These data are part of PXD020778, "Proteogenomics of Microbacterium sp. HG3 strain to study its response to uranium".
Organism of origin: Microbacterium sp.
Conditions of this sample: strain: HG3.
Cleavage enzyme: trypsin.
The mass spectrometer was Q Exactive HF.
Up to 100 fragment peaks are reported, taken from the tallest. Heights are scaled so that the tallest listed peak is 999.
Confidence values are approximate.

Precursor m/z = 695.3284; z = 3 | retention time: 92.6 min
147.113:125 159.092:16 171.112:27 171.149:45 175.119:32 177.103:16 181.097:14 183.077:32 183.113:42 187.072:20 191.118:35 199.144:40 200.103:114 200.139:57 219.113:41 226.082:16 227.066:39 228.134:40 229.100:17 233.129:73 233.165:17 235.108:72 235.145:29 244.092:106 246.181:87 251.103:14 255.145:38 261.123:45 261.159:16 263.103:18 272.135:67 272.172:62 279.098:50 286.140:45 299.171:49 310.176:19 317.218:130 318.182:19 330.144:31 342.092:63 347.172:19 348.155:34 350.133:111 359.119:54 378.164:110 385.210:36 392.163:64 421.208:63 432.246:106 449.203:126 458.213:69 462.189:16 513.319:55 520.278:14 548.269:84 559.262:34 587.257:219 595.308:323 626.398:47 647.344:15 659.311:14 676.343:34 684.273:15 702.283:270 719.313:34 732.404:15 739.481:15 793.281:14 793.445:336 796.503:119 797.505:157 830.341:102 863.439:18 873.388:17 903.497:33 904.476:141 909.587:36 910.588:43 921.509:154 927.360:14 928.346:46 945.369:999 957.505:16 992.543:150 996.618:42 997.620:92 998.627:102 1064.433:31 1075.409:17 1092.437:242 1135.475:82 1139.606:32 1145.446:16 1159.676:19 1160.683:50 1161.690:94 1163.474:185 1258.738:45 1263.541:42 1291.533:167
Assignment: RDWEDQDFAQVVYDAVK
Confidence in the match: 0.99
PTMs: none | Chemical formula: C93H134N24O31 | Calculated mass: 2082.9647 Da | Share of listed intensity explained: 72% | Bond coverage: 14 of 16 | Source protein: Glucose-6-phosphate dehydrogenase (zwf, A0ACD4BAP3) | Precursor neutral mass: 2082.963 Da | Order not fixed by the main ion series: R1-D2
Peak identities:
mz,ion
147.113,y1
159.092,Imm-W
171.112,int. AV
171.149,int. VV-CO
187.072,int. DA
191.118,int. FA-CO
199.144,int. VV
200.103,int. AQ
200.139,int. QV-CO
219.113,int. FA
228.134,int. QV
235.108,int. DF-CO
244.092,int. DQ
246.181,y2
251.103,int. YD-CO
263.103,int. DF
272.135,b2
279.098,int. YD
286.140,int. DAV
299.171,int. AQV
317.218,y3
347.172,int. FAQ
350.133,int. YDA
359.119,int. DQD
378.164,int. VYD
432.246,y4
449.203,int. VYDA
458.213,b3
559.262,a4
587.257,b4
595.308,y5
684.273,b5-H2O
702.283,b5
793.445,y7
830.341,b6
903.497,y8-H2O
904.476,y8-NH3
921.509,y8
927.360,b7-H2O
928.346,b7-NH3
945.369,b7
992.543,y9
1075.409,b8-NH3
1092.437,b8
1135.475,a9
1139.606,y10
1163.474,b9
1263.541,a10
1291.533,b10
Likely interfering peptide: MPYSIGLLGAIPR [z=2] - y1 175.119, b2 229.100, y2 272.172, b3 392.163, y6 626.398, y7 739.481, y8 796.503, y9 909.587, y10 996.618, y11 1159.676